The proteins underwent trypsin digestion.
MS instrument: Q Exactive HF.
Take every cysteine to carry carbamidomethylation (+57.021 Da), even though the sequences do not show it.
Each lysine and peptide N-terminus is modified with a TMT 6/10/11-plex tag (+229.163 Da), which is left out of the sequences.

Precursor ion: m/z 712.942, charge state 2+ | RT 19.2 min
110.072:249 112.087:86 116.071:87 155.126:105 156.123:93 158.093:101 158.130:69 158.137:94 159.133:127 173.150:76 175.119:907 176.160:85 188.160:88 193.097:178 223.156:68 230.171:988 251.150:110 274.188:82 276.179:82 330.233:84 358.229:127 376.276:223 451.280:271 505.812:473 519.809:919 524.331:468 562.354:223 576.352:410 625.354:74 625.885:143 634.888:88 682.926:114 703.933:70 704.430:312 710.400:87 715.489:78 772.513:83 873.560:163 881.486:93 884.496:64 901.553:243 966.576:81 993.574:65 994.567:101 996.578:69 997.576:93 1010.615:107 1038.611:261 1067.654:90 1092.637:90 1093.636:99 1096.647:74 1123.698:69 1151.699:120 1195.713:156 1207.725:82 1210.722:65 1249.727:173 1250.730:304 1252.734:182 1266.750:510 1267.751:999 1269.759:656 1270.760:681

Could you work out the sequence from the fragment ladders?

With a charge of 2+, the precursor at m/z 712.942 amounts to 1423.869 Da as a neutral molecule.

Stepping through the y ions from the C-terminus, beginning from water plus a proton (19.018):
y1 175.119: +156.101 = R
y2 274.188: +99.069 = V
y4 524.331: +250.143 = possibly H + L/I
y(n) 710.400: +186.069 = possibly W, or A + D, or E + G
y(n) 1067.654: +357.254 = K(+229.16)
Beyond the last y ion, up to the whole peptide (MH+): 357.22 = Q with the terminal +229.16

The b ions, taken from the N-terminus, build up from a proton (1.007):
b1 358.229: +357.222 = Q with the terminal +229.16
b2 715.489: +357.260 = K(+229.16)
b3 772.513: +57.024 = G
b4 901.553: +129.040 = E
b5 1038.611: +137.058 = H
b6 1151.699: +113.088 = L/I
What is left from the last b ion to MH+ less water: 255.17 = possibly R + V

The matched peptide is QKGEHLVR, calculated mass 1423.867 Da. Note that the steps do not separate L from I.

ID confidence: high, 99%
Peak labels:
175.119: y1
274.188: y2
524.331: y4
710.400: y6
1067.654: y7
358.229: b1
715.489: b2
772.513: b3
901.553: b4
451.280: b4²⁺
1038.611: b5
519.809: b5²⁺
1151.699: b6
576.352: b6²⁺
625.885: b7²⁺
158.093: y1-NH3
330.233: a1
873.560: a4
1010.615: a5
1123.698: a6
703.933: precursor-H2O²⁺
704.430: precursor-NH3²⁺
110.072: imm H
112.087: imm R-NH3
230.171: intact tag